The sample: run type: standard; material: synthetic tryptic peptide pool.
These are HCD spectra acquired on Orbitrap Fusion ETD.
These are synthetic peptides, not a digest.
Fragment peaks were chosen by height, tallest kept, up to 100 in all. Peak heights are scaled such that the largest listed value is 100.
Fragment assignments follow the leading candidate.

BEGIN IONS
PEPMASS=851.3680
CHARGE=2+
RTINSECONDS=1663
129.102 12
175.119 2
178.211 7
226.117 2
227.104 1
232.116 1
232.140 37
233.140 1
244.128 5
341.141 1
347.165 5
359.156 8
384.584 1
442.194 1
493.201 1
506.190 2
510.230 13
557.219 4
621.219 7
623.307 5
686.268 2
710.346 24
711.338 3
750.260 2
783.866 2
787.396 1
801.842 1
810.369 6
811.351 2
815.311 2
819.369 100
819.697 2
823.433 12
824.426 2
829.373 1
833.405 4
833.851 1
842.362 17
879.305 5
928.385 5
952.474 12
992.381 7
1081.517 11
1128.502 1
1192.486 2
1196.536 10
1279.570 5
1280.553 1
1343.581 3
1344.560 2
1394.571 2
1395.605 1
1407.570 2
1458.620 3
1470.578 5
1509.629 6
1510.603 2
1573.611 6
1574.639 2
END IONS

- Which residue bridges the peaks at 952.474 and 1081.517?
  The observed gap, 129.043, agrees with the residue mass of glutamate (E), 129.043.

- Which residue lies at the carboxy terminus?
  Arginine, symbol R.

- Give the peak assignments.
  y1 +R 175.119
y2 +G 232.140
y3 +D 347.165
y4 +Y 510.230
y5 +I 623.307
y6 +S 710.346
y7 +I 823.433
y8 +E 952.474
y9 +E 1081.517
y10 +D 1196.536
y11 +M(ox) 1343.581
y12 +D 1458.620
y13 +D 1573.611
b2 +KD 244.128
b3 +D 359.156
b4 +M(ox) 506.190
b5 +D 621.219
b6 +E 750.260
b7 +E 879.305
b8 +I 992.381
b10 +SI 1192.486
b12 +YD 1470.578
y4-NH3 493.201
y11-CH4SO 1279.570
b2-H2O 226.117
b2-NH3 227.104
b3-H2O 341.141
b4-CH4SO 442.194
b5-CH4SO 557.219
b6-CH4SO 686.268
b7-CH4SO 815.311
b8-CH4SO 928.385
b10-CH4SO 1128.502
b13-H2O 1509.629
b13-NH3 1510.603
parent-CH4SO++ 819.369
parent-H2O++ 842.362
y2 M+1 233.140
y6 M+1 711.338
y7 M+1 824.426
y11-CH4SO M+1 1280.553
y13 M+1 1574.639

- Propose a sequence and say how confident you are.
  - KDDM(ox)DEEISIYDGR	99%

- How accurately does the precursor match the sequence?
  The expected m/z is 851.3672, making the error +0.9 ppm.

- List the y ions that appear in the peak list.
  y1, y2, y3, y4, y5, y6, y7, y8, y9, y10, y11, y12 and y13.

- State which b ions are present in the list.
  b2, b3, b4, b5, b6, b7, b8, b10 and b12.

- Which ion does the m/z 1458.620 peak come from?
  The peak at m/z 1458.620 belongs to y12, i.e. the last 12 residues (DMDEEISIYDGR), charge 1+.